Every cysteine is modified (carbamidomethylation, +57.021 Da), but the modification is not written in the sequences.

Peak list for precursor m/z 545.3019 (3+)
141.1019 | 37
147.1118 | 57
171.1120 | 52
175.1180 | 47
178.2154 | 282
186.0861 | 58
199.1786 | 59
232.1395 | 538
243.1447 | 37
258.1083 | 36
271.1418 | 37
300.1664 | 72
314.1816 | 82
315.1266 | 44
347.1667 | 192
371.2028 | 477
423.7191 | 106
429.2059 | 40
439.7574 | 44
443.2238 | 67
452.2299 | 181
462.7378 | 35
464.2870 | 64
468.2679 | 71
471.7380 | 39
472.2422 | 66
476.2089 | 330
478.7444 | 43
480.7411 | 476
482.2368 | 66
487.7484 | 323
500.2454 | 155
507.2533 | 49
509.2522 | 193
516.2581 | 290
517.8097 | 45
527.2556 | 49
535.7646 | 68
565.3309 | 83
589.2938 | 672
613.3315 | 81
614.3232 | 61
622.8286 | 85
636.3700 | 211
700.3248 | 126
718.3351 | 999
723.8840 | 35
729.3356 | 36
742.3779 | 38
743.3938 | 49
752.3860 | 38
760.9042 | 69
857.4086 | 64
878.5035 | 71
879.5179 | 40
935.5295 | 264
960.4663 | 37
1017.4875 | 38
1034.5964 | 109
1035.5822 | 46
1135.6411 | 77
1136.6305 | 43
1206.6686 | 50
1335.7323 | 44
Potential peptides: {"LGQEATVGK[GG]ATGFLK": "very high"}
Modifications: a diglycine remnant of ubiquitin on K9
Monoisotopic mass: 1632.8835 Da
Precursor mass error: +0.2 ppm
Bond coverage: 13 of 14
Organism: Homo sapiens
Order not shown by the fragments: F13-L14
Peak labels:
141.1019 | 37 = n/a
147.1118 | 57 = y1
171.1120 | 52 = b2
175.1180 | 47 = n/a
178.2154 | 282 = n/a
186.0861 | 58 = n/a
199.1786 | 59 = n/a
232.1395 | 538 = n/a
243.1447 | 37 = n/a
258.1083 | 36 = n/a
271.1418 | 37 = n/a
300.1664 | 72 = n/a
314.1816 | 82 = n/a
315.1266 | 44 = n/a
347.1667 | 192 = n/a
371.2028 | 477 = n/a
423.7191 | 106 = n/a
429.2059 | 40 = n/a
439.7574 | 44 = y7++
443.2238 | 67 = n/a
452.2299 | 181 = n/a
462.7378 | 35 = n/a
464.2870 | 64 = y4
468.2679 | 71 = y8++
471.7380 | 39 = n/a
472.2422 | 66 = n/a
476.2089 | 330 = n/a
478.7444 | 43 = n/a
480.7411 | 476 = n/a
482.2368 | 66 = n/a
487.7484 | 323 = n/a
500.2454 | 155 = n/a
507.2533 | 49 = n/a
509.2522 | 193 = n/a
516.2581 | 290 = n/a
517.8097 | 45 = y9++
527.2556 | 49 = n/a
535.7646 | 68 = n/a
565.3309 | 83 = y5
589.2938 | 672 = n/a
613.3315 | 81 = n/a
614.3232 | 61 = b12++
622.8286 | 85 = n/a
636.3700 | 211 = y6
700.3248 | 126 = n/a
718.3351 | 999 = n/a
723.8840 | 35 = y13-NH3++
729.3356 | 36 = n/a
742.3779 | 38 = n/a
743.3938 | 49 = n/a
752.3860 | 38 = y14-NH3++
760.9042 | 69 = y14++
857.4086 | 64 = n/a
878.5035 | 71 = y7
879.5179 | 40 = n/a
935.5295 | 264 = y8
960.4663 | 37 = n/a
1017.4875 | 38 = n/a
1034.5964 | 109 = y9
1035.5822 | 46 = n/a
1135.6411 | 77 = y10
1136.6305 | 43 = n/a
1206.6686 | 50 = y11
1335.7323 | 44 = y12

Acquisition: Sample from Homo sapiens. Conditions of this sample: strain: HEK293T; material: cells; genotype: mysterin ATPase mutant (K2426A/K2775A) overexpression; extract: K-ε-GG ubiquitin remnant peptide enrichment. Digestion: trypsin. Instrument and fragmentation method: Orbitrap Fusion Lumos, HCD.